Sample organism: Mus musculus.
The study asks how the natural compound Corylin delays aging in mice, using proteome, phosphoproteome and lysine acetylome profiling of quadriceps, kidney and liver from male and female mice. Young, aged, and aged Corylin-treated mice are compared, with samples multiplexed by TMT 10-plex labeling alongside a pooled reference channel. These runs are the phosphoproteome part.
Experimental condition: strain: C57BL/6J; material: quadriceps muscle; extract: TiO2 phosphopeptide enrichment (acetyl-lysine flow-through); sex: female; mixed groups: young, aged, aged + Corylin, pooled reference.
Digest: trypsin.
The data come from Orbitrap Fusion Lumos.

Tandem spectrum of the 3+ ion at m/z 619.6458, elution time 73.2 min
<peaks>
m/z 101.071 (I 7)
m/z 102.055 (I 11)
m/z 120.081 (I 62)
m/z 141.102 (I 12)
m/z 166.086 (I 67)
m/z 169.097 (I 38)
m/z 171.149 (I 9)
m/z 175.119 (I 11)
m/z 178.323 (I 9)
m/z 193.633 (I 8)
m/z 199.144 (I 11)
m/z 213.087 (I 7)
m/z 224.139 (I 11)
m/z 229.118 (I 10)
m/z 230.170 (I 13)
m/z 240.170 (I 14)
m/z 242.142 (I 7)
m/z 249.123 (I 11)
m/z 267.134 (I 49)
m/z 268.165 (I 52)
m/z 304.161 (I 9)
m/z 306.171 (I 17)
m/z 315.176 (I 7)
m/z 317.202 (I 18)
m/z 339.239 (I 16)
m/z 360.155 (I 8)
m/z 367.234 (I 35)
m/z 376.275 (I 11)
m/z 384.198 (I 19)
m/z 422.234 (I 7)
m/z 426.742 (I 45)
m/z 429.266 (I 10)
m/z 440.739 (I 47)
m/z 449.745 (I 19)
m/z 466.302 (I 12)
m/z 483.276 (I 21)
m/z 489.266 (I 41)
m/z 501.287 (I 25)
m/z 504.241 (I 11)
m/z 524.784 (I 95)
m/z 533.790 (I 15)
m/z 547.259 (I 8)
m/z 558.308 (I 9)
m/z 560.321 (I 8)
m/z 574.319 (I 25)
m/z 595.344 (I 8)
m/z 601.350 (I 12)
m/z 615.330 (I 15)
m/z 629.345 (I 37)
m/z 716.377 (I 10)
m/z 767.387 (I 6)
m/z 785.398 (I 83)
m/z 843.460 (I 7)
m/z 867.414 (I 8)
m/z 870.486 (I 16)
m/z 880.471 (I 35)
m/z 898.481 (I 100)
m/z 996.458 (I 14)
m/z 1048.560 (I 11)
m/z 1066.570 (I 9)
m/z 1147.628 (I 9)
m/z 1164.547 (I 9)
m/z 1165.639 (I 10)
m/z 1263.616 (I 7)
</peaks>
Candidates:
* (+229.16)-SPSQSS(+79.97)LPAVVVETF, 95%
Modifications: a TMT 6/10/11-plex tag on the N-terminus and phosphorylation on S6
Chemical formula: C77[13C]4H131N17[15N]O29P
Bond coverage: 9 of 14
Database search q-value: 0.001
Source protein: Bridging integrator 1 (Bin1, A0A3Q4EBK4)
Organism: Mus musculus
Neutral mass: 1855.916 Da
Fragment assignments: 898.481 b7-H3PO4; 785.398 b6-H3PO4; 166.086 y1; 120.081 immonium F; 268.165 internal-PAV; 267.134 y2; 629.345 b4; 367.234 internal-PAVV; 501.287 b3; 483.276 b3-H2O; 317.202 b1; 996.458 b7; 230.170 cleaved tag; 466.302 internal-PAVVV; 601.350 a4; 249.123 y2-H2O; 102.055 immonium E; 716.377 b5; 1165.639 b10-H3PO4; 1066.570 b9-H3PO4; 1164.547 b9; 595.344 internal-PAVVVE; 101.071 immonium Q; 843.460 y8-H2O; 1263.616 b10